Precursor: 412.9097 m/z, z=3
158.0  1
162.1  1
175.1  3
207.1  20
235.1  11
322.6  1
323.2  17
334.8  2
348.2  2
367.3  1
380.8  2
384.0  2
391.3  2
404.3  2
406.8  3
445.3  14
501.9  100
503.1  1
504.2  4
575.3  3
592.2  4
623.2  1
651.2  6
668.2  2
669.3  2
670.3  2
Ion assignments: {"y3++": 323.2, "y4++": 380.8, "y5++": 445.3, "y6++": 501.9, "y7++": 575.3, "b2": 235.1, "b3": 348.2, "b5": 592.2, "a2": 207.1}
Interpretation: SFLEDIRK[TMT6plex]
How sure: very strong
PTMs: a TMT 6/10/11-plex tag on K8 | Precursor mass error: -0.3 ppm | Backbone bonds with an ion: 5 of 7 | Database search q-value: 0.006 | Species: Homo sapiens | Precursor neutral mass: 1235.707 Da | Residues the ladder does not order: I6-K8

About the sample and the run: The specimen is from Homo sapiens. Sample details: material: bronchoalveolar lavage fluid supernatant; mixed groups: active TB pretreatment and end of treatment in one TMT set; extract: albumin and IgG depleted, C18 StageTip fractionated peptides; fraction: fraction 3. Proteins were cut into peptides with trypsin. Note that the data were acquired on Orbitrap Fusion Lumos with CID fragmentation. The fragment scans are low resolution (about ±0.5 m/z).